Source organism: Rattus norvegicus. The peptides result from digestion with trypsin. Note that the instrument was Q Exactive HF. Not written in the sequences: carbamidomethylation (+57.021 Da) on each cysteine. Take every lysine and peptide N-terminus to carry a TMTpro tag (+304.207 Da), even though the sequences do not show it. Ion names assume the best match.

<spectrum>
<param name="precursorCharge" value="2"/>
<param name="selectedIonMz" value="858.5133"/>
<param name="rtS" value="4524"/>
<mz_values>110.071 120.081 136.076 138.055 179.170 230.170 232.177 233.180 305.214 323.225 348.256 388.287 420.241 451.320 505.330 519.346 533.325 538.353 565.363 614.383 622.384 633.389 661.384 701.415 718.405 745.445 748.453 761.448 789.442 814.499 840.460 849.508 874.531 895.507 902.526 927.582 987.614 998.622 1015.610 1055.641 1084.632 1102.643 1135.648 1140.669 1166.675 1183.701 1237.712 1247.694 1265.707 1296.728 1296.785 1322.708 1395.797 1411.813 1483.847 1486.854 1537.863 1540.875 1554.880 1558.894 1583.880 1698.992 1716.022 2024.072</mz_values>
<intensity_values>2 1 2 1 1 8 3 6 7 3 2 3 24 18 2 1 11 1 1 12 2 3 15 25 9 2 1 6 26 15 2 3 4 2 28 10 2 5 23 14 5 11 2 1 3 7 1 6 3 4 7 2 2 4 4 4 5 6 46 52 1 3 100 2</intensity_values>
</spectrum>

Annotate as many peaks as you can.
{"y1 +K": 451.320, "y2 +Y": 614.383, "y3 +S": 701.415, "y4 +L": 814.499, "y5 +L": 927.582, "y6 +A": 998.622, "y7 +G": 1055.641, "y8 +Q": 1183.701, "y9 +I": 1296.785, "b1 +D": 420.241, "b2 +I": 533.325, "b3 +Q": 661.384, "b4 +G": 718.405, "b5 +A": 789.442, "b6 +L": 902.526, "b7 +L": 1015.610, "b8 +S": 1102.643, "b9 +Y": 1265.707, "y8-NH3": 1166.675, "b8-H2O": 1084.632, "b9-H2O": 1247.694, "a2": 505.330, "a3": 633.389, "a5": 761.448, "a6": 874.531, "a7": 987.614, "a9": 1237.712, "p-H2O²⁺": 849.508, "p": 1716.022, "immonium Y": 136.076, "whole tag": 305.214}

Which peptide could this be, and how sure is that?
  DIQGALLSYK [secure, 99%]

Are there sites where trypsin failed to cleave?
Zero missed sites.